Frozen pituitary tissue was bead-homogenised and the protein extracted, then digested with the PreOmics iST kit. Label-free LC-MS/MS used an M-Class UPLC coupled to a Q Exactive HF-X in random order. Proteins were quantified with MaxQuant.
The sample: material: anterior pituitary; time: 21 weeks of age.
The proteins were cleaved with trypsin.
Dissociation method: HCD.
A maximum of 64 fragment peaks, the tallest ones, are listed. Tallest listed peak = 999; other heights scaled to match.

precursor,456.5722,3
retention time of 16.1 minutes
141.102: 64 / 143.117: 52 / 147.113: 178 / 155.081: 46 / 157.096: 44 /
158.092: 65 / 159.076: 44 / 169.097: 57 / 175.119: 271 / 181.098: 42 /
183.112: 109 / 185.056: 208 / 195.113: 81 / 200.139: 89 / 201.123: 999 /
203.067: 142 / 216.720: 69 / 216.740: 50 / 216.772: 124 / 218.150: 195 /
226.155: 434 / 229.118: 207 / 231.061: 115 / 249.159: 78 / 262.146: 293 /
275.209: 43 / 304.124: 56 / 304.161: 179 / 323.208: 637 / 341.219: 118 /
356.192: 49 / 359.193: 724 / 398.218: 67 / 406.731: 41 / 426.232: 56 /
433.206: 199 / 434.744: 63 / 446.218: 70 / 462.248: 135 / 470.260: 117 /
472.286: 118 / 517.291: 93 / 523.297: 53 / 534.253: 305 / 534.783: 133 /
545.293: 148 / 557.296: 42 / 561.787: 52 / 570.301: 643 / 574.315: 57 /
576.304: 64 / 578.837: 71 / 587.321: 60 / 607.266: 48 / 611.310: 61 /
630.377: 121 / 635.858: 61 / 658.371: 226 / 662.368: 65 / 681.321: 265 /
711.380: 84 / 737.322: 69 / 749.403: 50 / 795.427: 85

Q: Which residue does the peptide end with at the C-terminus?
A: Residue: arginine (R).

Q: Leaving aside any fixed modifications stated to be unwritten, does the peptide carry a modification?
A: No reportable modification.

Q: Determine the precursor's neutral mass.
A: First m/z − 1.00728, then × 3: 1366.695 Da.

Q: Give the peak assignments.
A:
| m/z | ion |
|---|---|
| 175.119 | y1 |
| 434.744 | y7²⁺ |
| 470.260 | y8²⁺ |
| 534.783 | y9²⁺ |
| 570.301 | y10²⁺ |
| 229.118 | b2 |
| 158.092 | y1-NH3 |
| 426.232 | y7-NH3²⁺ |
| 561.787 | y10-NH3²⁺ |
| 201.123 | a2 |

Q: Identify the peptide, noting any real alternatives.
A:
* DLAEAHREALSR - confident

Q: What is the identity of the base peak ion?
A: Peak at m/z 201.123, assigned a2: the first 2 residues (DL), charge 1+, minus CO.

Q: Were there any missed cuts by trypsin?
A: Number missed: 1, directly after R7.

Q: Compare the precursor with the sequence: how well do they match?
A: The calculated m/z equals 456.5724; accordingly, the error equals -0.4 ppm.

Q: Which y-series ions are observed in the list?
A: y1, y7, y8, y9 and y10.